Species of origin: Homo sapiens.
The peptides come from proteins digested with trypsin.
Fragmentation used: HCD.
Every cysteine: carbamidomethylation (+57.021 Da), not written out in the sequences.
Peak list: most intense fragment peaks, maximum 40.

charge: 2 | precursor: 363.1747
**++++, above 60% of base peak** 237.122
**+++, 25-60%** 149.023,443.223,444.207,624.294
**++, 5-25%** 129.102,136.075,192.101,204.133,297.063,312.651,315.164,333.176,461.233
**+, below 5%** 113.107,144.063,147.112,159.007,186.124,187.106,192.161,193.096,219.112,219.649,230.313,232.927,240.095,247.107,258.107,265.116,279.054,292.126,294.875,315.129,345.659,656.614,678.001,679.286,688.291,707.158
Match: TYQEGK
Assignment confidence: 0.99
Other contenders: none found
Modified residues: none
Molecular formula: C31H48N8O12
Calculated monoisotopic mass: 724.3392 Da
Error: -6.0 ppm
Bonds covered: 5 of 5
Source protein: Dual specificity protein phosphatase 19 (DUSP19, Q8WTR2)
Organism: Homo sapiens
Order taken from the database: none
Identified fragments:
ion	m/z
y(1)	147.11
y(2)	204.13
y(3)	333.18
y(4)	461.23
y(5)	624.29
y(5)(2+)	312.65
b(2)	265.12
y(1)-H2O	129.10
y(2)-H2O	186.12
y(2)-NH3	187.11
y(3)-H2O	315.16
y(4)-H2O	443.22
y(4)-NH3	444.21
b(2)-H2O	247.11
a(2)	237.12
internal QE-H2O	240.10
internal QE	258.11
internal YQ	292.13
internal QEG	315.13
imm. Y	136.08